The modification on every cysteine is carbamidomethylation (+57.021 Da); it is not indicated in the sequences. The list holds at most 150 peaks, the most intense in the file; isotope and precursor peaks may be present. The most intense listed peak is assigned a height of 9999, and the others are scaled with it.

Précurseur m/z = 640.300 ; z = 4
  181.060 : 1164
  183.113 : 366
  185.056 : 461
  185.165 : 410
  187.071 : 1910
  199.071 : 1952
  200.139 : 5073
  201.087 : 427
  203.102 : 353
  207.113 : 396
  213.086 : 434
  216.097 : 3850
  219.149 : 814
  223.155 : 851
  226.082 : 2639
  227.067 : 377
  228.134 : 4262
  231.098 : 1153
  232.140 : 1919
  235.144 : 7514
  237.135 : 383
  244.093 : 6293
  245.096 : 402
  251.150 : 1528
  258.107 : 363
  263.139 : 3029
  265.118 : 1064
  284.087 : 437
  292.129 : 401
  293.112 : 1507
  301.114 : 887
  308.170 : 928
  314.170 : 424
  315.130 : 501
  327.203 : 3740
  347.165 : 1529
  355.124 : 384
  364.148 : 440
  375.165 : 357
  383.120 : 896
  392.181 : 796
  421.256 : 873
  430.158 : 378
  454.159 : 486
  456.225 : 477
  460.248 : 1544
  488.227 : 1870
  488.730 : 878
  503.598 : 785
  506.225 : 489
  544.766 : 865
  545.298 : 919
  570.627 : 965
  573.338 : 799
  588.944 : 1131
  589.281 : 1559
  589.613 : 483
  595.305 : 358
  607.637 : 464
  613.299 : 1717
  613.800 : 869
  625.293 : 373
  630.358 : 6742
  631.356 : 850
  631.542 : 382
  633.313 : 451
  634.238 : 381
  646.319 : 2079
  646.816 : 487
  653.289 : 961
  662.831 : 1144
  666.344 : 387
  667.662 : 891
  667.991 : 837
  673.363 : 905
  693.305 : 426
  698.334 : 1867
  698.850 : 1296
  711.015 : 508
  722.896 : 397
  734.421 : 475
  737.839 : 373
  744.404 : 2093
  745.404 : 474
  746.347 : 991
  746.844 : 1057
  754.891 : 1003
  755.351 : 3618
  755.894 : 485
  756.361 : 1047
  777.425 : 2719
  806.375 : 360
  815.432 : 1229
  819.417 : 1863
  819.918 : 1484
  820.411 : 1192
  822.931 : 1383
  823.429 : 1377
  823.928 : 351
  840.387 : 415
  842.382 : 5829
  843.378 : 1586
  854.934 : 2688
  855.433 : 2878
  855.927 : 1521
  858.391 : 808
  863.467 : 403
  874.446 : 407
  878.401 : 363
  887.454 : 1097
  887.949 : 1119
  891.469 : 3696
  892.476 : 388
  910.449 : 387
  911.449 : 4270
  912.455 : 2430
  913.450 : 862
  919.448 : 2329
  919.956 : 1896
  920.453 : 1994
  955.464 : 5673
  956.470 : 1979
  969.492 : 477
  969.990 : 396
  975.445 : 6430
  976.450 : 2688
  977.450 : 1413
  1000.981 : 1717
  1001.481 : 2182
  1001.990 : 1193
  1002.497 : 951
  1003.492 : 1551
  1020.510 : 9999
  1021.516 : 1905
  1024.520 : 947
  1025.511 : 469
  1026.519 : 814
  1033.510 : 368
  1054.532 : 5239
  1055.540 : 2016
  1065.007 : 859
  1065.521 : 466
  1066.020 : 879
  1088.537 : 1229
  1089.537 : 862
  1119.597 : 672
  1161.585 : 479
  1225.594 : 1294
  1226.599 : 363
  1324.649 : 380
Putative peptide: NEGEGAYEAELAVHLPQGAHYM[+15.9949]R - very high
Molecular formula: C110H164N32O37S
Share of listed intensity explained: 39%
Cleavages seen: 15 of 22
Protein match: Integrin alpha-IIb (ITGA2B, P08514)
Residues: 670-692
Protein's organism: Homo sapiens
Order taken from the database: N1-E2, G5-A6, L11-A12, Q17-G18, A19-Y21, M22-R23
Annotation:
ion	m/z
a2	216.10
b2-18	226.08
b2-17	227.07
b2	244.09
b2 13C	245.10
internal EGA	258.11
b3-17	284.09
internal GAY	292.13
b3	301.11
internal AVH	308.17
internal AEL	314.17
internal GEGA	315.13
y5^2+	347.17
internal AYE	364.15
internal LAVH	421.26
b4	430.16
y8-64^2+	456.23
y8^2+	488.23
y8^2+ 13C	488.73
y13^3+	503.60
y9^2+	544.77
y10^2+	613.30
y10^2+ 13C	613.80
y11^2+	662.83
y17^3+	667.66
y17^3+ 13C	667.99
y5	693.31
y13-64^2+	722.90
b21^3+	746.35
y13^2+	754.89
y14^2+	819.42
y14^2+ 13C	819.92
y15-64^2+	822.93
y15-64^2+ 13C	823.43
y15-64^2+ 13C2	823.93
y15^2+	854.93
y15^2+ 13C	855.43
y15^2+ 13C2	855.93
y7	878.40
y16-64^2+	887.45
y16-64^2+ 13C	887.95
y16-18^2+	910.45
y8-64	911.45
y8-64 13C	912.46
y16^2+	919.45
y16^2+ 13C	919.96
y16^2+ 13C2	920.45
y8	975.45
y8 13C	976.45
y8 13C2	977.45
y17^2+	1000.98
y17^2+ 13C	1001.48
y17^2+ 13C2	1001.99
y17^2+ 13C3	1002.50
y19^2+	1065.01
y9	1088.54
y9 13C	1089.54
y10-64	1161.59
y10	1225.59
y10 13C	1226.60
y11	1324.65

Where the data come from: Sample: Homo sapiens. The technique used to fragment the peptides was HCD.